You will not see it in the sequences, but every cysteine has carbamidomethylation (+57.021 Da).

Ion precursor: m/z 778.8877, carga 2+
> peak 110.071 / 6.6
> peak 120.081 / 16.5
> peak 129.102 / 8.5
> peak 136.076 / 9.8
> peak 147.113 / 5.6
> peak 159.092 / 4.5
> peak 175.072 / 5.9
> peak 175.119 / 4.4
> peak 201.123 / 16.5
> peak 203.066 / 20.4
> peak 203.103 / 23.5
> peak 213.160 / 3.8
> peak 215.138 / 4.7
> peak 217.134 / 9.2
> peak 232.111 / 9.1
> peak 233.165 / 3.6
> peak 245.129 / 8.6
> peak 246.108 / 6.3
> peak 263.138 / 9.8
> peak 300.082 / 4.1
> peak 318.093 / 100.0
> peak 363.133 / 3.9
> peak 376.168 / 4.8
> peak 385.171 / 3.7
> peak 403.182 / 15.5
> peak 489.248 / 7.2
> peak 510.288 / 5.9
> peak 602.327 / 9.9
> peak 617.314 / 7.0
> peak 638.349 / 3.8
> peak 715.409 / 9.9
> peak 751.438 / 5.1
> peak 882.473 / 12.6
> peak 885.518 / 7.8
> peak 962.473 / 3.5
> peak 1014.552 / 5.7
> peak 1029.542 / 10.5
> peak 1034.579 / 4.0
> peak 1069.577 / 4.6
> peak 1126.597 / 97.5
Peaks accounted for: {"b3": 318.09, "y9": 1126.60, "b2": 203.07, "F immonium": 120.08, "internal SL": 201.12, "y7": 882.47, "y8": 1029.54, "Y immonium": 136.08, "internal PF-CO": 217.13, "internal PF": 245.13, "y1-H2O": 129.10, "internal PFMLQ": 617.31, "a2": 175.07, "y4": 510.29, "y1": 147.11, "y6": 751.44, "internal PFM": 376.17, "b3-H2O": 300.08, "y5": 638.35}
Peptide call: SDDIPFMLQYSLK (prob. 99%)
Modified residues: none; Molecular formula: C71H109N15O22S; Share of listed intensity explained: 70%; Bond coverage: 9 of 12; Protein: 26S proteasome non-ATPase regulatory subunit 1 (NEMVEDRAFT_v1g193603, A7SUA4); Residues: 172-184; Species: Nematostella vectensis; Precursor neutral mass: 1555.761 Da; Order not shown by the fragments: S1-D2, Y10-L12

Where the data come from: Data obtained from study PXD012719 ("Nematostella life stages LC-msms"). Sample organism: Nematostella vectensis. Protease for the digest: trypsin. What were the spectra measured on? Q Exactive. Fragment m/z values are singly charged equivalents where a charge could be assigned, and as recorded otherwise.